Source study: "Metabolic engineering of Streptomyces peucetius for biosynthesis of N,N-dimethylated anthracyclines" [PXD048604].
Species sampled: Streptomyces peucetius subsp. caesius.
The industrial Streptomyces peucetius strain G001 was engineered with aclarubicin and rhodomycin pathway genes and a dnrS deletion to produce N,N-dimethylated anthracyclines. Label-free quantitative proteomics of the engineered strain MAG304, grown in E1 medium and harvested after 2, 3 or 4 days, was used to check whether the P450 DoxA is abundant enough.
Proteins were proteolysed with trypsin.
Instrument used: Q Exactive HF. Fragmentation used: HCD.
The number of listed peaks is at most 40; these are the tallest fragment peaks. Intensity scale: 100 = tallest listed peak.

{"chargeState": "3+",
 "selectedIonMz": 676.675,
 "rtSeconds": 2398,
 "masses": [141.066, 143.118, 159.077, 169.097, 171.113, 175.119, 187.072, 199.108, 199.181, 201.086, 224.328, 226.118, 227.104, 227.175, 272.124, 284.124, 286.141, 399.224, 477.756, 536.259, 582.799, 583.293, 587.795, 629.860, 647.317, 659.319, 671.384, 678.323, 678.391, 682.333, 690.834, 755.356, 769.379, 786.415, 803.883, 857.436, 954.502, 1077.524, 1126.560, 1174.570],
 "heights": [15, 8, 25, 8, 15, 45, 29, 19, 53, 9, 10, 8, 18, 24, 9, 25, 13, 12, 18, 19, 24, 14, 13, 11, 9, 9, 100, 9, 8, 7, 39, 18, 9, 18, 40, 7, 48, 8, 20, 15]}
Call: VAEALGAAGNPPSSVDTVMNK [60%]
Matched peaks: 143.12 is a2 | 171.11 is b2 | 587.80 is y11^2+ | 1077.52 is y10 | 1174.57 is y11
Likely also present: LLGDPADPGSLAAR (2+, m/z 676.86): 175.12 is y1 | 227.18 is b2 | 399.22 is b4 | 671.38 is y7 | 786.42 is y8 | 954.50 is y10